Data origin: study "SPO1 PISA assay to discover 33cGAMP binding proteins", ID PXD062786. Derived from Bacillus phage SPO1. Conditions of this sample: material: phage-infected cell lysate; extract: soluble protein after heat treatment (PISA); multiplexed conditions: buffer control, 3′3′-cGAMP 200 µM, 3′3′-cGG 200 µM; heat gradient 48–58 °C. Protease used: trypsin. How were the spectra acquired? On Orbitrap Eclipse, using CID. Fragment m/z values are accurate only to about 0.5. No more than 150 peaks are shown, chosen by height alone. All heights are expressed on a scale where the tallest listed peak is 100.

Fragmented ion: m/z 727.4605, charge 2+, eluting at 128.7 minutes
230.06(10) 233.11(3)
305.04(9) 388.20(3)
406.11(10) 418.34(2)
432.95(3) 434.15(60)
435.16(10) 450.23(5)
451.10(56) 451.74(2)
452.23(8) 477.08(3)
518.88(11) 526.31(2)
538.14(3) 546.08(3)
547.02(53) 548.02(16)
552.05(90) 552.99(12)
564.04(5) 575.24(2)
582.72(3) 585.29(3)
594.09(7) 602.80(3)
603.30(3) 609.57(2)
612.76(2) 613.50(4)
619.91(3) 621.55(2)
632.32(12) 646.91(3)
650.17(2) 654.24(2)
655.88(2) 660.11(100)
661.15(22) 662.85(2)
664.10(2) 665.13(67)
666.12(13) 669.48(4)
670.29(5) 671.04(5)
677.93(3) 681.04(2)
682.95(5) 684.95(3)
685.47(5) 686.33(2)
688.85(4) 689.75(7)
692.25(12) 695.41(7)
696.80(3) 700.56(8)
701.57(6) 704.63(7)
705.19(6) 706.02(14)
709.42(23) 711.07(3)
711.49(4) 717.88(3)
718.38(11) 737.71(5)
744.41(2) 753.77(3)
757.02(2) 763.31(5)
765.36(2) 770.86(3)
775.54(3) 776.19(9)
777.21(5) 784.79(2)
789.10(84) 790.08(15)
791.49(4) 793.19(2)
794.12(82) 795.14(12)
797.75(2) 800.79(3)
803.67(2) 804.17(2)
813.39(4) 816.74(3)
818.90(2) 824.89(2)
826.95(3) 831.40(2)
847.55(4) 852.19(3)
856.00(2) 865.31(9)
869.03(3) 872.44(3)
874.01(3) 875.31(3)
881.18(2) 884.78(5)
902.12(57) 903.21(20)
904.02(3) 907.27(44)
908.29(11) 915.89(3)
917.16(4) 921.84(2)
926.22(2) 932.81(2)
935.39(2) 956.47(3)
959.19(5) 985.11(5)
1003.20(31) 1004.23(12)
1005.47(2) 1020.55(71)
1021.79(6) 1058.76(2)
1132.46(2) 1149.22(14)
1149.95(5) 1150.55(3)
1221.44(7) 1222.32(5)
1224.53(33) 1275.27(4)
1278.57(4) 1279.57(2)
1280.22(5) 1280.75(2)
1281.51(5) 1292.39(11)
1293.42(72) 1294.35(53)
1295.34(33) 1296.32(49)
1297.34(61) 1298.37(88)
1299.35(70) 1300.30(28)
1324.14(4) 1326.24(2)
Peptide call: [+304.2071]-ELIEITK[+304.2071]
Confidence: secure
Precursor mass error: +1.1 ppm
Intensity explained: 51%
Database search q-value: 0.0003
Observed mass: 1452.906 Da
Fragment ions: 406.11: a1, 434.15: b1, 435.16: b1 M+1, 451.10: y1, 518.88: a2, 547.02: b2, 548.02: b2 M+1, 552.05: y2, 552.99: y2 M+1, 632.32: a3, 660.11: b3, 661.15: b3 M+1, 665.13: y3, 666.12: y3 M+1, 718.38: parent-H2O^2, 776.19: y4-H2O, 789.10: b4, 790.08: b4 M+1, 794.12: y4, 795.14: y4 M+1, 902.12: b5, 903.21: b5 M+1, 907.27: y5, 908.29: y5 M+1, 1003.20: b6, 1004.23: b6 M+1, 1020.55: y6